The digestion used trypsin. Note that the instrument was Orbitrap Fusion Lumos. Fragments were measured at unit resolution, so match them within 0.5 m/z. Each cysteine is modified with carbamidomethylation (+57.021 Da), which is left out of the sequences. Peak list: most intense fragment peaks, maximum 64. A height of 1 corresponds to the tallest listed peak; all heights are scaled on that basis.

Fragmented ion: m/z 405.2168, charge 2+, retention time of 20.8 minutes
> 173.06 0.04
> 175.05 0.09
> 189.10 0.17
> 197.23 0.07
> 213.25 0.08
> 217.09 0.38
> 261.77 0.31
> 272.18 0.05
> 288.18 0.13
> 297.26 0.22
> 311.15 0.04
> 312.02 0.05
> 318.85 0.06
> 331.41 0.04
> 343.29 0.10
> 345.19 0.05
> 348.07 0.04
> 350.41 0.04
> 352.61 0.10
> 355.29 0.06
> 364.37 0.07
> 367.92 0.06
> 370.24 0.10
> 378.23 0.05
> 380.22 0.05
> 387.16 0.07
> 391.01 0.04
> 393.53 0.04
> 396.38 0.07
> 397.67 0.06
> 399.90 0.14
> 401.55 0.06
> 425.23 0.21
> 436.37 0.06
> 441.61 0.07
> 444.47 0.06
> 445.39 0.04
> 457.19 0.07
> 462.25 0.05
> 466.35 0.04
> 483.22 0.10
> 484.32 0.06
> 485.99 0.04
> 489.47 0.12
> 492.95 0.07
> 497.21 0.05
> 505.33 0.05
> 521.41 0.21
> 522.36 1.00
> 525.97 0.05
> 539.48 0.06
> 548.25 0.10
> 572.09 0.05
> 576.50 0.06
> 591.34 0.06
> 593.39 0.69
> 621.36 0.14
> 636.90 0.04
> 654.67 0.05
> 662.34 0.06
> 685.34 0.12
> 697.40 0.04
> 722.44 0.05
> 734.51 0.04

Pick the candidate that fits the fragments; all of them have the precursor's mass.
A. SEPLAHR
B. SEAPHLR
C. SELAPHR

Answer: B
Matches among the b and y ions: 6 for A, 9 for B and 7 for C.

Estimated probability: 99%
Fragment assignments: 175.05 -> y1, 425.23 -> y3, 522.36 -> y4, 593.39 -> y5, 297.26 -> y5++, 722.44 -> y6, 217.09 -> b2, 189.10 -> a2, 261.77 -> y4++ or b5++, 288.18 -> b3 or y2